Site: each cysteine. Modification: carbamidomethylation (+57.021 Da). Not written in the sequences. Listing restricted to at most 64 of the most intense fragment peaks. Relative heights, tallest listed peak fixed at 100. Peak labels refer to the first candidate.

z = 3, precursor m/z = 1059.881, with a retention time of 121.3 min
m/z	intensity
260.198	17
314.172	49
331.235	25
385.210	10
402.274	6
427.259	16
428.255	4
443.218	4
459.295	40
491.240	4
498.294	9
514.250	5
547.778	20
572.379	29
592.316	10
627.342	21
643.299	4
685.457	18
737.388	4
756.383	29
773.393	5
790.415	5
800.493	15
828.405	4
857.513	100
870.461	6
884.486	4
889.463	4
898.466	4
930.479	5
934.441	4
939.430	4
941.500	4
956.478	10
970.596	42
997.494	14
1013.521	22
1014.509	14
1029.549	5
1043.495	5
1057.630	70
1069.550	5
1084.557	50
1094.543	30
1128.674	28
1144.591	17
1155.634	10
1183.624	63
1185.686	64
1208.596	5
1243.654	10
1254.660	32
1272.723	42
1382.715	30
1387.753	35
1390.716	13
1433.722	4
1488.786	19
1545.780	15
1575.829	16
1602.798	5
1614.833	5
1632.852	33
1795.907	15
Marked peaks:
857.513 y9
1057.630 y11
1185.686 y13
1183.624 b11
1084.557 b10
314.172 b3
1272.723 y14
970.596 y10
459.295 y5
1387.753 y15
1632.852 y18
1254.660 b12
1382.715 b13
572.379 y6
756.383 b7
1128.674 y12
331.235 y3
1013.521 b9
627.342 b6
1488.786 y16
685.457 y7
260.198 y2
1575.829 y17
427.259 b4
800.493 y8
1545.780 b14
1795.907 y19
1155.634 a11
592.316 b11++
498.294 b5
402.274 y4
773.393 b14++
1614.833 y18-H2O
1602.798 b15
884.486 b8
428.255 int. KEAV
889.463 y19-H2O++
443.218 int. EIAE
898.466 y19++
Rank 1: ALEIAEEKEAVAQYGSTDSGASLGDILGAALK
Confidence: 0.99
Other contenders: -
Molecular formula: C137H225N35O51
Share of listed intensity explained: 83%
Bond coverage: 28 of 31
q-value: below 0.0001
Neutral mass: 3176.621 Da

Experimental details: The protein sample was treated with trypsin for digestion. These spectra were measured on Q Exactive.